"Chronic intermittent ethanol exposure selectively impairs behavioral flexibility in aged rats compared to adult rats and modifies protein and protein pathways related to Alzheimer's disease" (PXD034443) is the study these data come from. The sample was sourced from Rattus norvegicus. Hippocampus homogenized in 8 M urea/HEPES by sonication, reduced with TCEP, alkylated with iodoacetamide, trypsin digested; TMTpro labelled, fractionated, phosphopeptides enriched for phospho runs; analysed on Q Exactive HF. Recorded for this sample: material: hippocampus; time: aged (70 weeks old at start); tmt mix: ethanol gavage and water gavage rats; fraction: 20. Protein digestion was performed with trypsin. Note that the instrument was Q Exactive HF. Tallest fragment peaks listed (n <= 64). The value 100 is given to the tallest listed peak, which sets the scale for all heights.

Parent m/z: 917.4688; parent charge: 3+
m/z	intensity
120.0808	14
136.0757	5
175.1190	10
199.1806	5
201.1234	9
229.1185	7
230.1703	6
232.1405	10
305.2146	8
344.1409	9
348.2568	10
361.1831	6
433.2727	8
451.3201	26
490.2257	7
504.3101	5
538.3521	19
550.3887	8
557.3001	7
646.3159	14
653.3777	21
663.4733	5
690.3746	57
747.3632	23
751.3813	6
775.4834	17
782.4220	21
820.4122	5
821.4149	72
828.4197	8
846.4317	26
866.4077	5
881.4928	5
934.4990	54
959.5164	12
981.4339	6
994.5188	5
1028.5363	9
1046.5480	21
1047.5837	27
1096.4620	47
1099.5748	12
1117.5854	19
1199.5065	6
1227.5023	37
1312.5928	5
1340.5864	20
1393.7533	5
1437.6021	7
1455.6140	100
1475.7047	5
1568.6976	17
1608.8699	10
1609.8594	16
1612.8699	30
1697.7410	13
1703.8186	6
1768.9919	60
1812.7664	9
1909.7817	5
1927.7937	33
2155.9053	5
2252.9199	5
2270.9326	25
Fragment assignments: 175.1190 y1 | 232.1405 y2 | 361.1831 y3 | 490.2257 y4 | 646.3159 y6 | 747.3632 y7 | 846.4317 y8 | 959.5164 y9 | 1046.5480 y10 | 1117.5854 y11 | 1475.7047 y14 | 1703.8186 y16 | 433.2727 b1 | 504.3101 b2 | 690.3746 b4 | 821.4149 b5 | 934.4990 b6 | 1047.5837 b7 | 828.4197 y8-H2O | 1028.5363 y10-H2O | 1099.5748 y11-H2O | 120.0808 F immonium | 305.2146 tag ion
Top candidate: (tmtpro)-QAADMILLDD(-h2o)NFASIVTGVEEGR
Chance of being right: 65%
Not ruled out: (tmtpro)-QAADMILLD(-h2o)DNFASIVTGVEEGR [20%]; another sequence or form [15%]
The fragments leave the site open.